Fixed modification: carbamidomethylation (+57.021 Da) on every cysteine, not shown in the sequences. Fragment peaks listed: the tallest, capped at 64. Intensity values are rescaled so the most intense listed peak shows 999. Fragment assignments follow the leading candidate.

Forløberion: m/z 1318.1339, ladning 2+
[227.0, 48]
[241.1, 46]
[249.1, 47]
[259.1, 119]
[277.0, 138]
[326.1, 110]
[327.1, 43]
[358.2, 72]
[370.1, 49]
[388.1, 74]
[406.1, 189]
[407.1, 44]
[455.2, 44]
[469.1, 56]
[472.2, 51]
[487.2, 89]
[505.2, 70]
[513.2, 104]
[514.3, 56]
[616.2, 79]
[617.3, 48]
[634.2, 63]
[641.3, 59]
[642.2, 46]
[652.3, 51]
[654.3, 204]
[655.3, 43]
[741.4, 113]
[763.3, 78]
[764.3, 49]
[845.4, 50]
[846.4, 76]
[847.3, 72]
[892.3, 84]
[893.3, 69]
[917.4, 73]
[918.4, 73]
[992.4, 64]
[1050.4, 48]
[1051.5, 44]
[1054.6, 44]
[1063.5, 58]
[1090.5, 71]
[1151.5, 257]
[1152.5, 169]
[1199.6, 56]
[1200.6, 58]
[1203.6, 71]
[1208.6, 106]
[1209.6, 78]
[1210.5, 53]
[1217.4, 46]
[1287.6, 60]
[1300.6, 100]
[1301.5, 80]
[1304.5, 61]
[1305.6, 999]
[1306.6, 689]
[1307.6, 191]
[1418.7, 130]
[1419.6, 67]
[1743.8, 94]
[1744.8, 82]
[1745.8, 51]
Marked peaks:
654.3: y6
741.4: y7
1054.6: y10
1151.5: y11
1208.6: y12
1305.6: y13
1418.7: y14
1743.8: y17
277.0: b2
406.1: b3
505.2: b4
634.2: b5
763.3: b6
892.3: b7
1217.4: b10
1287.6: y13-H2O
992.4: y19-H2O²⁺
259.1: b2-H2O
388.1: b3-H2O
487.2: b4-H2O
616.2: b5-H2O
1199.6: b10-H2O
249.1: a2
407.1: b3 iso1
655.3: y6 iso1
764.3: b6 iso1
1152.5: y11 iso1
1209.6: y12 iso1
1306.6: y13 iso1
1419.6: y14 iso1
1744.8: y17 iso1
Shortlist:
* FEEVEEEPEVIPGPPSESPGMLTK(+8) - confident, 99%
Elemental formula: C110[13C]6H179N23[15N]2O42S
Monoisotopic mass: 2634.2502 Da
Mass error: +1.2 ppm
Source protein: U4/U6 small nuclear ribonucleoprotein Prp3 (PRPF3, O43395)
Position in protein: 116-139
Order taken from the database: F1-E2, P8-V10, P15-E17, P19-K24

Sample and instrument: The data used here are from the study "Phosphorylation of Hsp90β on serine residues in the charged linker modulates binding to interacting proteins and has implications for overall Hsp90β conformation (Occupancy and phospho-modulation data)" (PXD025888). Sample species: Homo sapiens. Instrument used: Orbitrap Fusion. Fragment tolerance: 0.5 m/z.